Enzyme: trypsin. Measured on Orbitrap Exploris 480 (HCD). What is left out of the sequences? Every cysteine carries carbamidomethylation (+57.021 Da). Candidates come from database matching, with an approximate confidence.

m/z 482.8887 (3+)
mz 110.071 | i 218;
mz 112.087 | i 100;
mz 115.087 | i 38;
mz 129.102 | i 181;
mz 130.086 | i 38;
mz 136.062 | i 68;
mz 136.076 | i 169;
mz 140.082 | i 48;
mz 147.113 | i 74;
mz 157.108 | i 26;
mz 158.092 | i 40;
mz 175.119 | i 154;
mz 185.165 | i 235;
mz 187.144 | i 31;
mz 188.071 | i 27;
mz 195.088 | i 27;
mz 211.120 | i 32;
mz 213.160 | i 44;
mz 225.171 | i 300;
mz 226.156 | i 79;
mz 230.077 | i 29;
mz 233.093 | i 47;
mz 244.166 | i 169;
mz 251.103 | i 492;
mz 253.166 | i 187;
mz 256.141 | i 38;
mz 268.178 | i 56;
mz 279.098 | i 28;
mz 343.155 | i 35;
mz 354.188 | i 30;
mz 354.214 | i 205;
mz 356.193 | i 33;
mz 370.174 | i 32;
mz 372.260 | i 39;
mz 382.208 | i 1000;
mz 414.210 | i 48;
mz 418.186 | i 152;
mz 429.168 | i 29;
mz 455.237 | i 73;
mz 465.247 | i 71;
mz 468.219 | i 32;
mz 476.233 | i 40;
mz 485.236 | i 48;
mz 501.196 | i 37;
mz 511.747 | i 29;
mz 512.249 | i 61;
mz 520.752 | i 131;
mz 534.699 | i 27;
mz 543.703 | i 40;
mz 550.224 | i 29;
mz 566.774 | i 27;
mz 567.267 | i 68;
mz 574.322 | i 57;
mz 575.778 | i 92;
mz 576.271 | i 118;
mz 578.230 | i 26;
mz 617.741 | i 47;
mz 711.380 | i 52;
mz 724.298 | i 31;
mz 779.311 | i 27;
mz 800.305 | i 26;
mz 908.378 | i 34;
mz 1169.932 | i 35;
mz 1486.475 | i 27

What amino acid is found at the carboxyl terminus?
Lysine (K).

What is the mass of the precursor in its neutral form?
Subtract 1.00728 from the m/z and multiply the result by 3: 1445.644 Da.

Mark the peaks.
y1 +K at 147.113, y2 +P at 244.166, y3 +K at 372.260, y5 +SD at 574.322, y6 +H at 711.380, y6²⁺ at 356.193, y8²⁺ +EE at 485.236, y9²⁺ +A at 520.752, b2 +DY at 279.098, y1-H2O at 129.102, y1-NH3 at 130.086, y2-H2O at 226.156, y8-H2O²⁺ at 476.233, y9-H2O²⁺ at 511.747, y10-H2O²⁺ at 575.778, y10-NH3²⁺ at 576.271, a2 at 251.103, internal-HSDK at 468.219, imm. H at 110.071, imm. Y at 136.076

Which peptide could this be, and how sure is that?
1. DYQAEEHSDKPK: confident

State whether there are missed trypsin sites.
Missed cleavages: none.

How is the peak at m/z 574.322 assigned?
Ion y5 is the peak at m/z 574.322: the last 5 residues (SDKPK), charge 1+.

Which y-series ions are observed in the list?
y1, y2, y3, y5, y6, y8 and y9.